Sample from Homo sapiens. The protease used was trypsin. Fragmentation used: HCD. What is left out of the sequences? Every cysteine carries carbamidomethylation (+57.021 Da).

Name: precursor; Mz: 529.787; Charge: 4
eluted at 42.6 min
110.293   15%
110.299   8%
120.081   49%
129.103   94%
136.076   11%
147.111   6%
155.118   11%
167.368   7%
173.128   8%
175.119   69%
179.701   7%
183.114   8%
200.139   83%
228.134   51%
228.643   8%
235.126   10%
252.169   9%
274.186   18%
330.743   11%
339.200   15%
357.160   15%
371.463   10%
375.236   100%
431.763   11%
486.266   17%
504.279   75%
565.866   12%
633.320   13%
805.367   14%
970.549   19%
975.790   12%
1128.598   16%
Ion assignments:
imm. F	120.081
y1	175.119
a2	200.139
b2	228.134
y2	274.186
b3-NH3	339.200
internal-PMQ	357.160
y3	375.236
y4-H2O	486.266
y4	504.279
y5	633.320
y7	805.367
First choice: NLKPIKPMQFLGDEETVR via the M+1 peak
Match probability: 90%
Close rivals: nothing close
PTMs: none
Elemental formula: C94H155N25O28S
Calculated mass: 2114.1194 Da
Cleavages seen: 7 of 17
Organism: Homo sapiens
Neutral mass: 2115.119 Da (M+1 peak)
Order taken from the database: N1-L2, K3-L11, G12-D13